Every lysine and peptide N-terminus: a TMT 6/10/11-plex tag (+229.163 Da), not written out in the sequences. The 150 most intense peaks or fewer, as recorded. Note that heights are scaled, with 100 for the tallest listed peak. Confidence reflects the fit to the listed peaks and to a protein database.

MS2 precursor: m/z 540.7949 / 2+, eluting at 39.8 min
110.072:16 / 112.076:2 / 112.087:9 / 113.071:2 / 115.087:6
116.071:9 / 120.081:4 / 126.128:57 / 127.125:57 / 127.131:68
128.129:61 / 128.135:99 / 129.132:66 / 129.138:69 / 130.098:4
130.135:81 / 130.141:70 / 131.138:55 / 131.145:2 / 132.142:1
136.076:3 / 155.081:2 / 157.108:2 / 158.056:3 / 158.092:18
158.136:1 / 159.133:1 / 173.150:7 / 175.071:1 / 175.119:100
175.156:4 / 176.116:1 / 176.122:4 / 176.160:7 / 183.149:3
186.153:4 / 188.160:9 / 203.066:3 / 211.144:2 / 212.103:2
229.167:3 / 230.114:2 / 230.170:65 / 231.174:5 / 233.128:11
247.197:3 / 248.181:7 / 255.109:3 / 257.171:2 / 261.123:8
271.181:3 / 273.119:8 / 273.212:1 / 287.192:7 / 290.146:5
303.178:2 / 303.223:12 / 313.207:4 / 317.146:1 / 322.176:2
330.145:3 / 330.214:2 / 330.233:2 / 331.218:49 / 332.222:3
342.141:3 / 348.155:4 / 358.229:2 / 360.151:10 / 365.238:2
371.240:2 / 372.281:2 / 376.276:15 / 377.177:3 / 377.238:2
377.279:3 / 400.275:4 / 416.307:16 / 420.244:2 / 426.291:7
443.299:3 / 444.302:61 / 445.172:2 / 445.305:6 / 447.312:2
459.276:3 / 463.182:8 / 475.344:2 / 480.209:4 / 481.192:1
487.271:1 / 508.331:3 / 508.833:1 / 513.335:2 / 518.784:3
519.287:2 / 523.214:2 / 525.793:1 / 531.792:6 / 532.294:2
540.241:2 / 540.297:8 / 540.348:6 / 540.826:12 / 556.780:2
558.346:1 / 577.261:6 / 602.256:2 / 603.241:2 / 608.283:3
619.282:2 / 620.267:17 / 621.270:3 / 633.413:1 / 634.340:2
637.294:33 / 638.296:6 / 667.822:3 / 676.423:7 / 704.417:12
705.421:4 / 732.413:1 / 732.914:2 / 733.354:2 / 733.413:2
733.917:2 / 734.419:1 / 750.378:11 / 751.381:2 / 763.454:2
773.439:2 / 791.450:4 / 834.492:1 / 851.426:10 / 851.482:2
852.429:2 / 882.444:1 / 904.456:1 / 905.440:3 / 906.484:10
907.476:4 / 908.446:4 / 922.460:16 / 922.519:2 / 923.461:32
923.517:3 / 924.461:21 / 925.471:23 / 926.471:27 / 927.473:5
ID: TIPYSDR [99%]
Mods: only the fixed ones
Calculated mass: 1079.5814 Da
Precursor mass error: -5.7 ppm
Backbone bonds with an ion: 5 of 6
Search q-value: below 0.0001
Order taken from the database: P3-Y4
Assigned peaks: 112.087 -> R-17 immonium, 126.128 -> reporter, 127.125 -> reporter, 127.131 -> reporter, 128.129 -> reporter, 128.135 -> reporter, 129.132 -> reporter, 129.138 -> reporter, 130.135 -> reporter, 130.141 -> reporter, 131.138 -> reporter, 131.145 -> reporter, 132.142 -> reporter M+1, 136.076 -> Y immonium, 157.108 -> y1-18, 158.092 -> y1-17, 175.071 -> internal SD-28, 175.119 -> y1, 176.122 -> y1 M+1, 183.149 -> internal IP-28, 203.066 -> internal SD, 211.144 -> internal IP, 230.170 -> cleaved tag, 231.174 -> cleaved tag M+1, 233.128 -> internal PY-28, 261.123 -> internal PY, 273.119 -> y2-17, 290.146 -> y2, 303.223 -> a1, 330.145 -> internal PYS-18, 331.218 -> b1, 332.222 -> b1 M+1, 348.155 -> internal PYS, 360.151 -> y3-17, 377.177 -> y3, 416.307 -> a2, 426.291 -> b2-18, 444.302 -> b2, 445.305 -> b2 M+1, 463.182 -> internal PYSD, 523.214 -> y4-17, 531.792 -> precursor-18^2, 532.294 -> precursor-18^2 M+1, 619.282 -> y5-18, 620.267 -> y5-17, 621.270 -> y5-17 M+1, 637.294 -> y5, 638.296 -> y5 M+1, 676.423 -> a4, 704.417 -> b4, 705.421 -> b4 M+1, 733.354 -> y6-17, 750.378 -> y6, 751.381 -> y6 M+1, 763.454 -> a5, 773.439 -> b5-18, 791.450 -> b5, 906.484 -> b6, 907.476 -> b6 M+1

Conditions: This one is from Equus caballus. Recorded for this sample: strain: Warmblood; material: gluteus medius muscle; mixed groups: myofibrillar myopathy and control horses in one TMT10 set; extract: RIPA buffer protein extract, tryptic peptides. Digestion: trypsin. The instrument was Q Exactive HF.